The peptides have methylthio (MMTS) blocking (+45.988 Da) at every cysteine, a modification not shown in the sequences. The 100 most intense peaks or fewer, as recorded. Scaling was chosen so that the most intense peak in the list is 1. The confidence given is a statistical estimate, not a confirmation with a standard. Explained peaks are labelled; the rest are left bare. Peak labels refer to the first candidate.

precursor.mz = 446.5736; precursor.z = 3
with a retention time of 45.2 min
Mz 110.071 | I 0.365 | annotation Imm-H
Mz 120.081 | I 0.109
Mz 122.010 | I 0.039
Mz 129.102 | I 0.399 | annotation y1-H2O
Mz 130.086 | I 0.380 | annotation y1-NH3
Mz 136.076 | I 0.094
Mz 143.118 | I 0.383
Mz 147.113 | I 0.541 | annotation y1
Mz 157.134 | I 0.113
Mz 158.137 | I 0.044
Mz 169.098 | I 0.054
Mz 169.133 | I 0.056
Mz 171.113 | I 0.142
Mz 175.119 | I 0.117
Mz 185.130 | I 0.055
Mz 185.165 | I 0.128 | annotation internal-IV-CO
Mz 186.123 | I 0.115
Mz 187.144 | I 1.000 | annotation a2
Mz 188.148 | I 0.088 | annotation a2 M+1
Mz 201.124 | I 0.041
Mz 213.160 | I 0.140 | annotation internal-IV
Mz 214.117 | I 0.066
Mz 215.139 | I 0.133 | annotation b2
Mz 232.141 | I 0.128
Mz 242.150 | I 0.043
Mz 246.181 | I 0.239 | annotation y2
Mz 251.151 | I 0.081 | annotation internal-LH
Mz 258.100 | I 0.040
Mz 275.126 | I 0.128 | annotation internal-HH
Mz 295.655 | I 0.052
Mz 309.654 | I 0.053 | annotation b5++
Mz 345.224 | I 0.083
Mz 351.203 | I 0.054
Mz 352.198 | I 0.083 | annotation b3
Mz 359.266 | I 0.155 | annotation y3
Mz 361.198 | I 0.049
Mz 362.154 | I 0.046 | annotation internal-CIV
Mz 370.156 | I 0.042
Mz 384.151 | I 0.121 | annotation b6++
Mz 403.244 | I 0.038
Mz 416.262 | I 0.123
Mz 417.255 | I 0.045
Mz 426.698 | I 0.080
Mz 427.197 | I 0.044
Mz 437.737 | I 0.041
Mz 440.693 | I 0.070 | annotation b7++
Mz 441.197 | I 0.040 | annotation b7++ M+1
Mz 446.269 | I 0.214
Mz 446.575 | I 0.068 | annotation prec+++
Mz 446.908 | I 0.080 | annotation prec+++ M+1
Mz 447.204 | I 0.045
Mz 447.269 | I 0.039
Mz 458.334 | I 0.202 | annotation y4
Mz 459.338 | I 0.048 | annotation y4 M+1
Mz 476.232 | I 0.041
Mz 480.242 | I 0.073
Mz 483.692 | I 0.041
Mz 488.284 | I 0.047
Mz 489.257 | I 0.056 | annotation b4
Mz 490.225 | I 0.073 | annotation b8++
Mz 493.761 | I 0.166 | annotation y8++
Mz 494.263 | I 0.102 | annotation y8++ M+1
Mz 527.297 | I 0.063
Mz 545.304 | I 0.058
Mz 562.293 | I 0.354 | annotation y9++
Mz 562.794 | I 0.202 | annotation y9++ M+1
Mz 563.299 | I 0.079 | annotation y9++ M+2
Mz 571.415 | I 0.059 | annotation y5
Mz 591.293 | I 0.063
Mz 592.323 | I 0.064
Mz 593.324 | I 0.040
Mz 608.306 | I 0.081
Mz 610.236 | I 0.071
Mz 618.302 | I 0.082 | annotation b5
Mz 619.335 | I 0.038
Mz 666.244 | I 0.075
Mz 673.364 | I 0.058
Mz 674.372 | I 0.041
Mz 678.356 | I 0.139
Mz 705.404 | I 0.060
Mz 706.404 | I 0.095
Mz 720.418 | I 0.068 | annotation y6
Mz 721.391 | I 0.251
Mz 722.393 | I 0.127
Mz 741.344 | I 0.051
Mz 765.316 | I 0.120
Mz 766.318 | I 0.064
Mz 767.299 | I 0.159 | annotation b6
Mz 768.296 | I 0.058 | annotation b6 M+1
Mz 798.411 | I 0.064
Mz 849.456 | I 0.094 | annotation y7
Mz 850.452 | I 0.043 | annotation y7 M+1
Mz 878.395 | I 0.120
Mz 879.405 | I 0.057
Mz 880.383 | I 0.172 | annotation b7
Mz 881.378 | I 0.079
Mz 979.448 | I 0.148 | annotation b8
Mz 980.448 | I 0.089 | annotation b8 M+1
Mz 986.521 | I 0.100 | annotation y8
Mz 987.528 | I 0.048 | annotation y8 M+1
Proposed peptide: TLHHECIVLVK, very strong, 99%
Modified residues: only the fixed ones
Chemical formula: C59H100N16O15S2
Calculated monoisotopic mass: 1336.6995 Da
Mass error: -0.4 ppm
Share of listed intensity explained: 59%
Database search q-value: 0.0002
Protein: ADP-sugar pyrophosphatase (Nudt5, Q6AY63)
Protein positions: 71-81
Neutral mass: 1336.699 Da
Stretches of unproven order: T1-L2

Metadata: Sample: Rattus norvegicus. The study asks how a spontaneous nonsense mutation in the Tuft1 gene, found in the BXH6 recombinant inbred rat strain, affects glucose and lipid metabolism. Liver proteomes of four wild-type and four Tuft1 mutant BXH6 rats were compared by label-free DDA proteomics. Recorded for this sample: strain: BXH6 recombinant inbred; material: liver; genotype: wild type. The peptides come from proteins digested with trypsin. The fragmentation method was HCD, and the measurements were made on Orbitrap Exploris 480.